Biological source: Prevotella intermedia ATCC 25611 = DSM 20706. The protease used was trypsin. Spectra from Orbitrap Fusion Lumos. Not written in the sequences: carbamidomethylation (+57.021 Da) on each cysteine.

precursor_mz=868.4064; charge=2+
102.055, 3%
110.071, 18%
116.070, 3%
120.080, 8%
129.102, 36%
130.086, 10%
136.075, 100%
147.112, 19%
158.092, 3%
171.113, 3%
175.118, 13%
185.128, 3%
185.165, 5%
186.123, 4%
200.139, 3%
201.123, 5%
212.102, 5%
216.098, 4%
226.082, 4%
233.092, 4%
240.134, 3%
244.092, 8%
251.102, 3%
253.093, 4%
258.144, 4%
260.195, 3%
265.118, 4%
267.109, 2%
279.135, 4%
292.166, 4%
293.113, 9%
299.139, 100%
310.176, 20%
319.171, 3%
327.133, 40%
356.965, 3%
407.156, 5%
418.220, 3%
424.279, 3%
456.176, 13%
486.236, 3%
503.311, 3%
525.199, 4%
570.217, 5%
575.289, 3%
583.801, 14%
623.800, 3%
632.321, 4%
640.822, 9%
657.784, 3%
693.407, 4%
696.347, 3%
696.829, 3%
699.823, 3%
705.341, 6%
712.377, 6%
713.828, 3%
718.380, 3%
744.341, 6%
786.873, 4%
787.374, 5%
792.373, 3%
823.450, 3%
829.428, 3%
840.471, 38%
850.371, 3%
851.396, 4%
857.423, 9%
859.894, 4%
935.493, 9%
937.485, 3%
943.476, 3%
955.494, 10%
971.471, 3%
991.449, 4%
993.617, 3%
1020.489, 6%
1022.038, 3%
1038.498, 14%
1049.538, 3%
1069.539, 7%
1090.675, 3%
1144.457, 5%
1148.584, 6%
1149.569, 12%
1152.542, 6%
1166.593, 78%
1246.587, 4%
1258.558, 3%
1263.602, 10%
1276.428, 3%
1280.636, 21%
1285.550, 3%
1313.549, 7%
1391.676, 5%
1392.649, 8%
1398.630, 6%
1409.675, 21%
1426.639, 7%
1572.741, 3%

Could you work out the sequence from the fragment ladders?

Since the precursor at m/z 868.4064 has charge 2+, its neutral mass is 1734.798 Da.

We read the y series from the C-terminus, starting from water plus a proton (19.018):
y1 147.112: +128.094 = K
y2 310.176: +163.064 = Y
y? 693.407: +383.231 = a stretch of undetermined residues
y? 840.471: +147.064 = F
y? 955.494: +115.023 = D
y? 1069.539: +114.045 = N
y? 1166.593: +97.054 = P
y? 1280.636: +114.043 = N
y? 1409.675: +129.039 = E
y? 1572.741: +163.066 = Y
From the end of the y ladder to the whole peptide (MH+): 163.06 = Y

b series, read from the N-terminus, beginning at a proton (1.007):
b2 327.133: +326.126 = possibly Y + Y
b3 456.176: +129.043 = E
b4 570.217: +114.041 = N
b? 1313.549: +743.332 = a stretch of undetermined residues
b? 1426.639: +113.090 = L/I
MH+ - H2O - last b ion: 291.16 = a gap that fits K + Y (order open)

Between the cleavages of b 1313.549 and y 693.407, by the precursor mass: 270.14 = a gap that fits N + R (order open)

These singly charged ions give only part of the sequence: YYENPNDF<gap 270.14>LYK. L is written for L/I.

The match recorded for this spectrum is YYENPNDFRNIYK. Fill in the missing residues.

- RN: calculated 270.144, observed 270.14
Peptide mass: 1734.800 Da (calculated).

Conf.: 99%
Annotated peaks: 102.055 (imm. E) | 120.080 (imm. F) | 129.102 (y1-H2O) | 130.086 (y1-NH3) | 136.075 (imm. Y) | 147.112 (y1) | 212.102 (internal-NP) | 216.098 (internal-EN-CO) | 226.082 (internal-EN-H2O) | 244.092 (internal-EN) | 265.118 (internal-YE-CO) | 292.166 (y2-H2O) | 293.113 (internal-YE) | 299.139 (a2) | 310.176 (y2) | 327.133 (b2) | 407.156 (internal-YEN) | 418.220 (internal-FRN) | 456.176 (b3) | 570.217 (b4) | 575.289 (y9-NH3²⁺) | 583.801 (y9²⁺) | 640.822 (y10²⁺) | 693.407 (y5) | 696.829 (y11-NH3²⁺) | 705.341 (y11²⁺) | 713.828 (b11²⁺) | 744.341 (internal-PNDFRN) | 786.873 (y12²⁺) | 787.374 (y12²⁺ 13C) | 823.450 (y6-NH3) | 840.471 (y6) | 859.894 (p-NH3²⁺) | 937.485 (y7-H2O) | 955.494 (y7) | 1069.539 (y8) | 1148.584 (y9-H2O) | 1149.569 (y9-NH3) | 1166.593 (y9) | 1263.602 (y10-NH3) | 1280.636 (y10) | 1285.550 (a10) | 1313.549 (b10) | 1391.676 (y11-H2O) | 1392.649 (y11-NH3) | 1409.675 (y11) | 1426.639 (b11) | 1572.741 (y12)